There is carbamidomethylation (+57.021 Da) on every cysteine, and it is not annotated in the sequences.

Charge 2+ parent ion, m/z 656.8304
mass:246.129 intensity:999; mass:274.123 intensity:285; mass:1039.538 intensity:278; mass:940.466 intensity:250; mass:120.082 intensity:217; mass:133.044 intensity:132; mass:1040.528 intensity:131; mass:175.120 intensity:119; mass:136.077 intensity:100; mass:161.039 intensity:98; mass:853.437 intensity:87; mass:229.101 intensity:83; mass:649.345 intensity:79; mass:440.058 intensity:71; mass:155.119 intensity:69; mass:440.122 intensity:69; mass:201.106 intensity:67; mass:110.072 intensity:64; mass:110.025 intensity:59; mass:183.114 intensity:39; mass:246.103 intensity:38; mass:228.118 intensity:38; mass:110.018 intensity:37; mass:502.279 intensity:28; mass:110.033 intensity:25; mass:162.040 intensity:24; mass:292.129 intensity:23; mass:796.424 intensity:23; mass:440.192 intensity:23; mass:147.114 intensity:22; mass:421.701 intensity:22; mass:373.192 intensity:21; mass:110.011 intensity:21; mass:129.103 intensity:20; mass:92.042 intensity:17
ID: CIVSGFFANAAR
How sure: 99%
Theoretical neutral mass: 1311.6394 Da
Matched intensity: 68%
Organism: Homo sapiens
Observed mass: 1311.646 Da
Residues whose order the peaks leave open: C1-I2, G5-F6, A8-A11
Annotated peaks: imm F 120.082 | a1 133.044 | y1 175.120 | a2 246.129 | b2 274.123 | internal-SGF 292.129 | b3 373.192 | y5 502.279 | y6 649.345 | y8 853.437 | y9 940.466 | y10 1039.538

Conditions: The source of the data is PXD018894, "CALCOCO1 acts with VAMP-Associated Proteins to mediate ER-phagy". Species: Homo sapiens. Protein cleavage by trypsin. These are HCD spectra acquired on Q Exactive.